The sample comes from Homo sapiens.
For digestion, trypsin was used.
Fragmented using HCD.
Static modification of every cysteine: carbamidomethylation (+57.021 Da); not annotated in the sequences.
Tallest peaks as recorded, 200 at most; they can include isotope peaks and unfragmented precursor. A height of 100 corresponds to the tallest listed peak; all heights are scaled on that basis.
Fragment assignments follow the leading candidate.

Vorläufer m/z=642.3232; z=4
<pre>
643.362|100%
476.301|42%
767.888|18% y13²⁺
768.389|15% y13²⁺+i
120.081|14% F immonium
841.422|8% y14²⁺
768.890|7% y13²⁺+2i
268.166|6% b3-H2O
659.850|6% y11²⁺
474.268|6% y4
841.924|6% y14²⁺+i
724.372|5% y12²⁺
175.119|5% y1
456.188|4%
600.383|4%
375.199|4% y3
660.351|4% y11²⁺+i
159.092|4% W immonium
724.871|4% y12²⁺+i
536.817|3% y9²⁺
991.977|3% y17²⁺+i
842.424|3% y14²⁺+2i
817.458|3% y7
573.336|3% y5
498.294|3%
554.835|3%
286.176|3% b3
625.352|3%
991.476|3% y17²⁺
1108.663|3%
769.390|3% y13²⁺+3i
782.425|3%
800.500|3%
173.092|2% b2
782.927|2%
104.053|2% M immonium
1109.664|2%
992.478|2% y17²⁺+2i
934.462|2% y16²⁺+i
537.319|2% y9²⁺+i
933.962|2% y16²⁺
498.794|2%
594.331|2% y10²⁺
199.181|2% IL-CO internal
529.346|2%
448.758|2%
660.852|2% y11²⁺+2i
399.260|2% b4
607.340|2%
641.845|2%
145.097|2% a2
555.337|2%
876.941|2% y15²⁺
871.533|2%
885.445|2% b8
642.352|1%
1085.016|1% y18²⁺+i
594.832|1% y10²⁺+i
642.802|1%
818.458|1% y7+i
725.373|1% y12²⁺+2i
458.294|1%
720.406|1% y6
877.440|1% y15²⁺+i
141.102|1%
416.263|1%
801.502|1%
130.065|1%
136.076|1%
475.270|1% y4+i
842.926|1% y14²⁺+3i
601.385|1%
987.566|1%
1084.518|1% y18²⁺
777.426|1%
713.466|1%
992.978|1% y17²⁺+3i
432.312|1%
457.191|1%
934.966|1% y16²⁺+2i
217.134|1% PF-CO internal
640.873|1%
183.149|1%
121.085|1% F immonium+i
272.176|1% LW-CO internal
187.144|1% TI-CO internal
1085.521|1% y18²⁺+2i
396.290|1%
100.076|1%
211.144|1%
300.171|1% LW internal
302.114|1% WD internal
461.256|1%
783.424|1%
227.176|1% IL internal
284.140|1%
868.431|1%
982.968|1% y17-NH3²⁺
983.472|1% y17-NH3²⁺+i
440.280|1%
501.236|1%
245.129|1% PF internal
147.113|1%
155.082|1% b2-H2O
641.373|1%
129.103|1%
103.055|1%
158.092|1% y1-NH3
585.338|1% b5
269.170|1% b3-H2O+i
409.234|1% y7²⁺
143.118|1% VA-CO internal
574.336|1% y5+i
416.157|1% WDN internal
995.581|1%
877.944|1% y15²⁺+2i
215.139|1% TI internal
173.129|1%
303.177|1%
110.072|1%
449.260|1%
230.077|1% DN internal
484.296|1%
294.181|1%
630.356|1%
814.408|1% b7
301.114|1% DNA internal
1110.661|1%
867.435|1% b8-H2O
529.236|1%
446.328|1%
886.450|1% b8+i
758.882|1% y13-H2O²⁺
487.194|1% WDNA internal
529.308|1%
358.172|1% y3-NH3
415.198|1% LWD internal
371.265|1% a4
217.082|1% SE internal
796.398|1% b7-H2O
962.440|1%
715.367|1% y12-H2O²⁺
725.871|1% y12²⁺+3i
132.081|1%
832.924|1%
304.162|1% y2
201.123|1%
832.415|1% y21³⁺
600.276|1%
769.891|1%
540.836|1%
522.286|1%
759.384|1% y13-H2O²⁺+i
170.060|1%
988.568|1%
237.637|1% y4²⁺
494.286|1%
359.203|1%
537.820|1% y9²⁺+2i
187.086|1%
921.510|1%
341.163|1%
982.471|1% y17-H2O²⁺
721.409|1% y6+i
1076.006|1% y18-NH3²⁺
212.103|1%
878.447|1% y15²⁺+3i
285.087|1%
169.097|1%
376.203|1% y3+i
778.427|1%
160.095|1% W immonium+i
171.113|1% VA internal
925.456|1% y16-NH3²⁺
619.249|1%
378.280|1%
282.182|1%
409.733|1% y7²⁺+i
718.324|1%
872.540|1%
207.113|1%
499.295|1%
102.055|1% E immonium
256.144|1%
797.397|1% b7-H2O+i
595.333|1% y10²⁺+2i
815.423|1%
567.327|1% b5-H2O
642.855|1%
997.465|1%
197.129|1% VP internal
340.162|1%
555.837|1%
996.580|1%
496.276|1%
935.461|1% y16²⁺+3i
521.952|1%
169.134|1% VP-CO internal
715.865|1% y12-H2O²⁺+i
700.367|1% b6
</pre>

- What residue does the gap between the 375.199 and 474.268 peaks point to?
  Peak-to-peak difference 99.069; matches valine (V), residue mass 99.068.

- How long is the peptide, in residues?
  Peptide length = 22 residues.

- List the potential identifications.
  ATILWDNAFSEMDRVPFVVAER
Estimated confidence: 0.99

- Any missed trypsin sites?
  1 skipped, after R14.